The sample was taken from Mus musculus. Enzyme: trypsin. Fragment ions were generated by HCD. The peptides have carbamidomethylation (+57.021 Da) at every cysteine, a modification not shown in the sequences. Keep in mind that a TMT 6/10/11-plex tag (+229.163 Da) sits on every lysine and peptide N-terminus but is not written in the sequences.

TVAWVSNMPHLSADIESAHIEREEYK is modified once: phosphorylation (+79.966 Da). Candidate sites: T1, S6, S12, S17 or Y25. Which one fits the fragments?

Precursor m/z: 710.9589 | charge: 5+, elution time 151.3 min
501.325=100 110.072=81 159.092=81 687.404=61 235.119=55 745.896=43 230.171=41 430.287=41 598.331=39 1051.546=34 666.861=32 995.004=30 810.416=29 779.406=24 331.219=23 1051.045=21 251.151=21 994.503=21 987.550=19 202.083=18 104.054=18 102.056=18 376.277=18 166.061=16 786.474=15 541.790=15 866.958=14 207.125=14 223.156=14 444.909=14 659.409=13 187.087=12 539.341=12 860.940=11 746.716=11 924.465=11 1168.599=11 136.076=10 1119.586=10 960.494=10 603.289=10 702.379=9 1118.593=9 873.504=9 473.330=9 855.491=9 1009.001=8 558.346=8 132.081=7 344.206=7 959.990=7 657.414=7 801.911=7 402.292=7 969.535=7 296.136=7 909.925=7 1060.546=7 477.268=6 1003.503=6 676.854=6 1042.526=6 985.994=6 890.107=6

The modification must be on S12, not on S17, to fit y10 2+ at 745.896, y11 2+ at 810.416 and y12 2+ at 866.958. When tested against b6 at 873.504, b7 at 987.550 and b8 at 1118.593, the placement at S12 holds and the placement at S6 does not. For b2 at 430.287, b3 at 501.325 and b4 at 687.404, S12 gives a match and placement on T1 gives none. Answer: S12 (TVAWVSNMPHLS[Phospho]ADIESAHIEREEYK).

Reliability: very high
Peaks accounted for: 102.056 [imm(E)], 104.054 [imm(M)], 110.072 [imm(H)], 136.076 [imm(Y)], 159.092 [imm(W)], 202.083 [internal SN], 207.125 [internal PH-CO], 223.156 [internal HL-CO], 230.171 [intact tag], 235.119 [internal PH], 251.151 [internal HL], 296.136 [internal SAH], 331.219 [b1], 376.277 [y1], 402.292 [a2], 430.287 [b2], 444.909 [y8 3+], 473.330 [a3], 477.268 [y5 2+], 501.325 [b3], 539.341 [y2], 541.790 [y6 2+], 598.331 [y7 2+], 659.409 [a4], 666.861 [y8 2+], 676.854 [b10 2+], 687.404 [b4], 702.379 [y9 2+], 745.896 [y10 2+], 786.474 [b5], 801.911 [y11-NH3 2+], 810.416 [y11 2+], 855.491 [b6-H2O], 860.940 [b14-H3PO4 2+], 866.958 [y12 2+], 873.504 [b6], 909.925 [b14 2+], 924.465 [y13 2+], 959.990 [y14 2+], 960.494 [y14 2+ M+1], 969.535 [b7-H2O], 987.550 [b7], 994.503 [y15-H3PO4 2+], 995.004 [y15-H3PO4 2+ M+1], 1051.045 [y16-H3PO4 2+], 1051.546 [y16-H3PO4 2+ M+1], 1118.593 [b8]